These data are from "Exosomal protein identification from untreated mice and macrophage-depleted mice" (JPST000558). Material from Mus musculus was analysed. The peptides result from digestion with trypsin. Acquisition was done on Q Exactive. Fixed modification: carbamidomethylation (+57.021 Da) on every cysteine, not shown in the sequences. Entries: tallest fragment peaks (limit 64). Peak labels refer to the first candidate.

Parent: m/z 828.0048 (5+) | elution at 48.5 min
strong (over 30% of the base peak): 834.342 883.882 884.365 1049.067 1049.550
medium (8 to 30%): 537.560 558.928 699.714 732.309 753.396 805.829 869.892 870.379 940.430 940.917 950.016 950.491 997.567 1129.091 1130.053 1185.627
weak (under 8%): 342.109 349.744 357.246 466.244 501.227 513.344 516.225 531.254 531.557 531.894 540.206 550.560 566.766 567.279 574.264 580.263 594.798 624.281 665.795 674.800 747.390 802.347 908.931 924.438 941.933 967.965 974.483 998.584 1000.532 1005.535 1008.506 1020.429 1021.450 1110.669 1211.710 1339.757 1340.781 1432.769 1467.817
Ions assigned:
357.246: y3
513.344: y4
997.567: y8
1110.669: y9
1211.710: y10
1339.757: y11
1467.817: y12
950.016: y16 2+
1000.532: y17 2+
1049.067: y18 2+
699.714: y18 3+
1129.091: y19 2+
1185.627: y20 2+
466.244: b4
924.438: b9
531.254: b10 2+
566.766: b11 2+
624.281: b12 2+
674.800: b13 2+
732.309: b14 2+
805.829: b15 2+
537.560: b15 3+
834.342: b16 2+
883.882: b17 2+
940.430: b18 2+
1020.429: b19 2+
665.795: b13-H2O 2+
Putative peptide: RPPDAGGCLHADTDM(+15.99)GVLCPTGCTLQQTLLNQERPIK
P(correct): 0.99
Modified residues: oxidation on M15
Elemental formula: C171H283N53O58S4
Monoisotopic mass: 4134.9707 Da
Matched intensity: 58%
Protein: Fibrinogen beta chain (Fgb, Q8K0E8)
Residues: 78-114
Protein's organism: Mus musculus
Measured neutral mass: 4134.988 Da
Order not shown by the fragments: R1-D4, A5-L9, G22-L25, L30-E33, P35-K37